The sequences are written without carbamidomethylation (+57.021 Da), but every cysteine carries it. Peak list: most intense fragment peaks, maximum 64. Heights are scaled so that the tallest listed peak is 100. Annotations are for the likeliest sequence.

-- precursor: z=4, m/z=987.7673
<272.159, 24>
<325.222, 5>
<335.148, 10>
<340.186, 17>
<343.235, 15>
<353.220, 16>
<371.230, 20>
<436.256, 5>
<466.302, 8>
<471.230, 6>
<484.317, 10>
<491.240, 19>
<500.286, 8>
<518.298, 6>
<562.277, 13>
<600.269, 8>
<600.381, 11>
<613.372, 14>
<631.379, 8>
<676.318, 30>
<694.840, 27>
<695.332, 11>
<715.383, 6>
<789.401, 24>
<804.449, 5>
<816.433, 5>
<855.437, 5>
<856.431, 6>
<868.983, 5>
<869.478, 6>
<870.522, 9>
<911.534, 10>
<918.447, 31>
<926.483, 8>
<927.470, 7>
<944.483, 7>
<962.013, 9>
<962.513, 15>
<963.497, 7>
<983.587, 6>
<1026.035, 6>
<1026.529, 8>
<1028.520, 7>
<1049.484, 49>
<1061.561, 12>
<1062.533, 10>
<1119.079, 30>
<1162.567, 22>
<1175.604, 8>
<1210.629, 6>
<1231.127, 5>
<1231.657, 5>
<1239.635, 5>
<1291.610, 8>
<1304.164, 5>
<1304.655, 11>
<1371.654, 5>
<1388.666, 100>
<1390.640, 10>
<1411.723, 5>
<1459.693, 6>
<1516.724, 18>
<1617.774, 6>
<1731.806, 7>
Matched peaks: 272.159: b3; 600.381: y5; 804.449: y15++; 868.983: y16++; 869.478: y16++ 13C; 911.534: y8; 926.483: y17++; 962.013: y18++; 962.513: y18++ 13C; 1026.035: y19++; 1026.529: y19++ 13C; 1028.520: b11; 1061.561: y20++; 1119.079: y21++; 1175.604: y22++; 1210.629: b13-H2O; 1231.127: y23-NH3++; 1239.635: y23++; 1304.164: y24++; 1304.655: y24++ 13C
Top candidate: TAVGDLTLEGAVTLEQIDAQADEARPGMLAPVDALLQR
Confidence: 90%
Formula: C169H283N47O59S
Calculated mass: 3947.0310 Da
Error: +2.3 ppm
Intensity explained: 24%
Protein: tRNA pseudouridine synthase B (truB, Q1LLR8)
Location: 211-248
Precursor neutral mass: 3947.040 Da
Apparently also in the isolation window: TLGVIFPAALTFNTGAPEIMEINAGVCR (3+, m/z 988.18): 335.148: y2; 371.230: b4; 491.240: y4; 562.277: y5; 631.379: b6; 676.318: y6; 789.401: y7; 918.447: y8; 983.587: b10; 1049.484: y9; 1162.567: y10; 1291.610: y11; 1388.666: y12; 1459.693: y13; 1516.724: y14; 1617.774: y15; 1731.806: y16

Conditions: Sample organism: Cupriavidus metallidurans CH34. Proteins were cut into peptides with trypsin. Instrument: Orbitrap Exploris 480 (fragmentation by HCD).